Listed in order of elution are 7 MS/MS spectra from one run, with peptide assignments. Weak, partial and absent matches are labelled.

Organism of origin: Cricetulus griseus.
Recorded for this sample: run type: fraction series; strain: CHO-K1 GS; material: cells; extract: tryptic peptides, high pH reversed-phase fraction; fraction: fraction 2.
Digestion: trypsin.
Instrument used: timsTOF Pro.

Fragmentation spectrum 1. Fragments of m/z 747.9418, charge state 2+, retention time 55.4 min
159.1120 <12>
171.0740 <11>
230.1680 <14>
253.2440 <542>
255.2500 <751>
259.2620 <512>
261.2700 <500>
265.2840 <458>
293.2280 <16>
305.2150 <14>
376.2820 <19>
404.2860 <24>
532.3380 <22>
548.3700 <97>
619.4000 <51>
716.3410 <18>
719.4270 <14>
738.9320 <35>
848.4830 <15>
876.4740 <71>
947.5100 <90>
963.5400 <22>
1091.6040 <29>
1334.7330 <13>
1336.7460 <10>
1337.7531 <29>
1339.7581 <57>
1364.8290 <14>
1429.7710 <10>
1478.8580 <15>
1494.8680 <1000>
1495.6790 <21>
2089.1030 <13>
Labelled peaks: 548.3700 -> y2, 619.4000 -> y3, 963.5400 -> y6, 1091.6040 -> y7, 404.2860 -> b1, 532.3380 -> b2, 876.4740 -> b5, 947.5100 -> b6, 376.2820 -> a1, 848.4830 -> a5, 738.9320 -> precursor-H2O 2+, 1494.8680 -> precursor, 305.2150 -> whole tag
Candidates:
  [+304.2071]-VQSQEAPK[+304.2071] (prob. 0.45)
  something else (prob. 0.55)

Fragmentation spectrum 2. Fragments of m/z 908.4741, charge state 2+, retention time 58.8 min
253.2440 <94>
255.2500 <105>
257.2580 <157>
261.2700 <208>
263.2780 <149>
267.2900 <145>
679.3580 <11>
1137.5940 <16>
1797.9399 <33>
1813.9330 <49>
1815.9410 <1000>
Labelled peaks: 1137.5940 -> y8, 679.3580 -> b4, 1815.9410 -> precursor
Candidates:
  [+304.2071]-ASSEPVC[+57.0215]GSDAK[+304.2071] (prob. 0.60)
  something else (prob. 0.40)

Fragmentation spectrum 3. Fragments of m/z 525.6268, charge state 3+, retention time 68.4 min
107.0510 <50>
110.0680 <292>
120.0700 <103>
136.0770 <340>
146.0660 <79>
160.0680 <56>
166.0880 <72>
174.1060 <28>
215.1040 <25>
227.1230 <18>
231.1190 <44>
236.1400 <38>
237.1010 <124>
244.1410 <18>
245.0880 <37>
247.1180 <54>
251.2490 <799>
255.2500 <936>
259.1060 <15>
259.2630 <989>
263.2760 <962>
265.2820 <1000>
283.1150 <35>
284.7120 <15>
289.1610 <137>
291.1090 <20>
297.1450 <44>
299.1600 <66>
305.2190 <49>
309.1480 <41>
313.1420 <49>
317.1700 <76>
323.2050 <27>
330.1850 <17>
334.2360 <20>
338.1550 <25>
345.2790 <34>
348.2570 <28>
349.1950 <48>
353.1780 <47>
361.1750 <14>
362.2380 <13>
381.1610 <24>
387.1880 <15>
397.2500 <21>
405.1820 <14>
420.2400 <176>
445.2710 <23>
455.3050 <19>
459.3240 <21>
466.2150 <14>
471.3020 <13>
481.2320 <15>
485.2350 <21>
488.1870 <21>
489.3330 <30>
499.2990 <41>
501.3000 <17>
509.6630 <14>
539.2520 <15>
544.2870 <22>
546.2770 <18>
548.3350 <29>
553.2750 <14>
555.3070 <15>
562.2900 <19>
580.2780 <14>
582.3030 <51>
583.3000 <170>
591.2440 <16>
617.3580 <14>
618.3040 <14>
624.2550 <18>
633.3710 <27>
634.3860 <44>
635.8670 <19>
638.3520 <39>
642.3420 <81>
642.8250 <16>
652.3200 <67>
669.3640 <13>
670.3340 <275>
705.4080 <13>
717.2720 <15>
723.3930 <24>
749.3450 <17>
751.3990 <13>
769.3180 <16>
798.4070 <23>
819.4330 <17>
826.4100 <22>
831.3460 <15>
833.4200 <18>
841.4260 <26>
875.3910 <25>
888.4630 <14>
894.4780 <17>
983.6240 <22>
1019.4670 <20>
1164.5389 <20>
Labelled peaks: 634.3860 -> y3, 705.4080 -> y4, 420.2400 -> b1, 583.3000 -> b2, 670.3340 -> b3, 617.3580 -> y3-NH3, 652.3200 -> b3-H2O, 751.3990 -> b4-H2O, 555.3070 -> a2, 642.3420 -> a3, 136.0770 -> immonium Y
Candidates:
  [+304.2071]-DYSVTANS[-18.0106]K[+304.2071] (prob. 0.40)
  something else (prob. 0.60)

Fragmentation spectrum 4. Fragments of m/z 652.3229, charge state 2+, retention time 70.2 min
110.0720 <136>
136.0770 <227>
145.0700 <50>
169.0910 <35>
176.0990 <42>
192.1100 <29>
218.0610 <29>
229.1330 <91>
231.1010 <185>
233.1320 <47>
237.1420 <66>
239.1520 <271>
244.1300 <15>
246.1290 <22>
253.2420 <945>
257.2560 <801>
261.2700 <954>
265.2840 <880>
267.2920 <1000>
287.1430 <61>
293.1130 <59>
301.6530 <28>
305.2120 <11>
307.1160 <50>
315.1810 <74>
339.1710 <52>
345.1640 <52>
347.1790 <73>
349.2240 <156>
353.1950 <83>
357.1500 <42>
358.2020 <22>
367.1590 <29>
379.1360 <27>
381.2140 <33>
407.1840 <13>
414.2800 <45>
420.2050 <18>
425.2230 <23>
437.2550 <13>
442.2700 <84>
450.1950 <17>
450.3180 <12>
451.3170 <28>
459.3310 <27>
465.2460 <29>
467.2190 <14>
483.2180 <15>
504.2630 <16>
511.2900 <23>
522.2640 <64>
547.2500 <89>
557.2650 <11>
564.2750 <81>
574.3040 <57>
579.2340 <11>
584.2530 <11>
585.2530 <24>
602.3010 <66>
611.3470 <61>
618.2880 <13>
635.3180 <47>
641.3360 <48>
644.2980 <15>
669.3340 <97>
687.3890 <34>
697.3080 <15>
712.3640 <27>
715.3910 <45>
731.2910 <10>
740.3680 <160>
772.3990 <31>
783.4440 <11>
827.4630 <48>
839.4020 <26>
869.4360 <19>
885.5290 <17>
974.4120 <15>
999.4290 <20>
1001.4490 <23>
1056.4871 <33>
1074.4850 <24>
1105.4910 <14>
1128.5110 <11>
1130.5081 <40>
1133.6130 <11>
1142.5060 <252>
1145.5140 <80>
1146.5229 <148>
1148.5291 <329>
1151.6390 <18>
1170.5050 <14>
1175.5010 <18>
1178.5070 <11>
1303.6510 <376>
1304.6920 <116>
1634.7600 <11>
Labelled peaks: 467.2190 -> y3, 564.2750 -> y4, 635.3180 -> y5, 839.4020 -> y7, 420.2050 -> y7 2+, 465.2460 -> b1, 522.2640 -> b2, 669.3340 -> b3, 740.3680 -> b4, 450.1950 -> y3-NH3, 547.2500 -> y4-NH3, 618.2880 -> y5-NH3, 641.3360 -> a3, 136.0770 -> immonium Y, 305.2120 -> whole tag
Candidates:
  [+304.2071]-C[+57.0215]GFAPYER (prob. 0.60)
  something else (prob. 0.40)

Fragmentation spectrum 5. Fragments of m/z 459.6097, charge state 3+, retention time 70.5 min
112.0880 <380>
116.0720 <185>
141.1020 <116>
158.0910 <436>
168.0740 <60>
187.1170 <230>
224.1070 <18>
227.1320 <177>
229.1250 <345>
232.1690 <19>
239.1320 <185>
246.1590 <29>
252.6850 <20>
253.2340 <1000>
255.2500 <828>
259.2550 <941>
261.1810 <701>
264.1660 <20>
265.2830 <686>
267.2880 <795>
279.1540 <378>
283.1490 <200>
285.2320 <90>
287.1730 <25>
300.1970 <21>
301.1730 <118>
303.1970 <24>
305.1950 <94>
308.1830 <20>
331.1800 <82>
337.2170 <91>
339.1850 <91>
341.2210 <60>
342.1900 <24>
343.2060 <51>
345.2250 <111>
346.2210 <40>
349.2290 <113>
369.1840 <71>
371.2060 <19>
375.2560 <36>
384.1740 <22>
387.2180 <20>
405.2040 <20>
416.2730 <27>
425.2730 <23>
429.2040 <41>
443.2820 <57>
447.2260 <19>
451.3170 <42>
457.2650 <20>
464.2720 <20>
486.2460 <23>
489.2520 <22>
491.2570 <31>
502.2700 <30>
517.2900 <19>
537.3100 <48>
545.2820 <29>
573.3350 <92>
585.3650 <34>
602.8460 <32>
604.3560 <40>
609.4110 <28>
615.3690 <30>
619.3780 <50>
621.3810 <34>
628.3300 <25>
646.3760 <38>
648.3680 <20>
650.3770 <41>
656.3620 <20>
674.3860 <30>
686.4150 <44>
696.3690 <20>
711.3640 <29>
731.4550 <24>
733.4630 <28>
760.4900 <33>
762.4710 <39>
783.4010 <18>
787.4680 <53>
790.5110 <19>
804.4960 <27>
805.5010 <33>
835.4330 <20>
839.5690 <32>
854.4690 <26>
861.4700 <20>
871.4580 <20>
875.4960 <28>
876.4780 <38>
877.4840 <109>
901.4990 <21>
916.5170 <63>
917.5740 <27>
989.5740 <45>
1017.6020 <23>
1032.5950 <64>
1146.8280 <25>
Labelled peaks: 246.1590 -> y2, 345.2250 -> y3, 573.3350 -> y5, 287.1730 -> y5 2+, 686.4150 -> y6, 787.4680 -> y7, 916.5170 -> y8, 804.4960 -> b4, 917.5740 -> b5, 1032.5950 -> b6, 158.0910 -> y1-NH3, 229.1250 -> y2-NH3, 674.3860 -> b3-NH3, 112.0880 -> immonium R-NH3
Candidates:
  [+304.2071]-RETLIDVAR (prob. 0.75)
  something else (prob. 0.25)

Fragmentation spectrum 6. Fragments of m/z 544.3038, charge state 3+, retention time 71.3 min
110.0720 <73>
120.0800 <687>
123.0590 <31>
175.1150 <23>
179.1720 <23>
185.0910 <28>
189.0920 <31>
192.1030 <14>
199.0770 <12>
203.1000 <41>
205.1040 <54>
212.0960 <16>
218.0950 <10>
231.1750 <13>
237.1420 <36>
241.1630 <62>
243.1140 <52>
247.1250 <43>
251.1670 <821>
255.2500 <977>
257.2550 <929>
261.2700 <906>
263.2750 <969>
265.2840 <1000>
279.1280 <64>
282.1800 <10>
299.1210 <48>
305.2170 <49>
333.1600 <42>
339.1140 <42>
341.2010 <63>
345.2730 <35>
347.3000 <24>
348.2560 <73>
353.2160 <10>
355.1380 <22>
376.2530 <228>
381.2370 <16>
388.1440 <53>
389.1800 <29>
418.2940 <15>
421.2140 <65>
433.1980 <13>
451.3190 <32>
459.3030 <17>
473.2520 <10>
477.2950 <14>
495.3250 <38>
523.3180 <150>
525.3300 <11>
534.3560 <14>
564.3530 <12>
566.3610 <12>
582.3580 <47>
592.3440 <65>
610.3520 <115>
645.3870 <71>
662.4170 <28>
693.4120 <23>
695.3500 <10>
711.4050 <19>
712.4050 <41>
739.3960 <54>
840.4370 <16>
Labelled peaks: 451.3190 -> y1, 534.3560 -> y2, 662.4170 -> y3, 376.2530 -> b1, 523.3180 -> b2, 610.3520 -> b3, 739.3960 -> b4, 840.4370 -> b5, 645.3870 -> y3-NH3, 592.3440 -> b3-H2O, 348.2560 -> a1, 495.3250 -> a2, 582.3580 -> a3, 120.0800 -> immonium F
Candidates:
  [+304.2071]-AFSETEQT[-18.0106]K[+304.2071] (prob. 0.75)
  something else (prob. 0.25)

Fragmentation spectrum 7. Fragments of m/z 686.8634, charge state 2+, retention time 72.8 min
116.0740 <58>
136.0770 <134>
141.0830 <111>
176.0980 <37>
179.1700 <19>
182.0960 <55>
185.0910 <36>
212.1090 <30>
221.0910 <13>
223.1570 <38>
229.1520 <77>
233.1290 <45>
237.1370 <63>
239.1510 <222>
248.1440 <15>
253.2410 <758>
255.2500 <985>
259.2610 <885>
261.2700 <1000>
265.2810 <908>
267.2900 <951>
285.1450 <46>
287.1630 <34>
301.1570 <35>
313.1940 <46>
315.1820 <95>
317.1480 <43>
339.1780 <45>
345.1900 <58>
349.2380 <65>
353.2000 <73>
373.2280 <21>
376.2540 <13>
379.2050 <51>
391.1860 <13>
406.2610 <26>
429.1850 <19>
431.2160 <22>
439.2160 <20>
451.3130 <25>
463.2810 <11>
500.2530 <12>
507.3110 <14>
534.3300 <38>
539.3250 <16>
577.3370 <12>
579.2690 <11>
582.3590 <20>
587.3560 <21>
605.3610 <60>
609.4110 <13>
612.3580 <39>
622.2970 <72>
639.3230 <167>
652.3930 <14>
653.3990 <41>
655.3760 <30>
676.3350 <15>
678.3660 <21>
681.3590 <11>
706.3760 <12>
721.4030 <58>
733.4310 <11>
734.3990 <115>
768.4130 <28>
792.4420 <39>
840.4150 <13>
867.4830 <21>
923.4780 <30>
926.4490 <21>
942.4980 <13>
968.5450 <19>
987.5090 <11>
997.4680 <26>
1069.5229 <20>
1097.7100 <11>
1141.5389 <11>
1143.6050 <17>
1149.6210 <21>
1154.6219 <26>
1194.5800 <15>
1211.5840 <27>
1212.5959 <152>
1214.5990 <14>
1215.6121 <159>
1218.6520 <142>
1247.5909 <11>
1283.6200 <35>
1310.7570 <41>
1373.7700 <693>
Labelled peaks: 379.2050 -> y3, 639.3230 -> y5, 926.4490 -> y8, 997.4680 -> y9, 376.2540 -> b1, 534.3300 -> b3, 605.3610 -> b4, 734.3990 -> b5, 622.2970 -> y5-NH3, 587.3560 -> b4-H2O, 136.0770 -> immonium Y
Candidates:
  [+304.2071]-AASAEPYGFR (prob. 0.50)
  something else (prob. 0.50)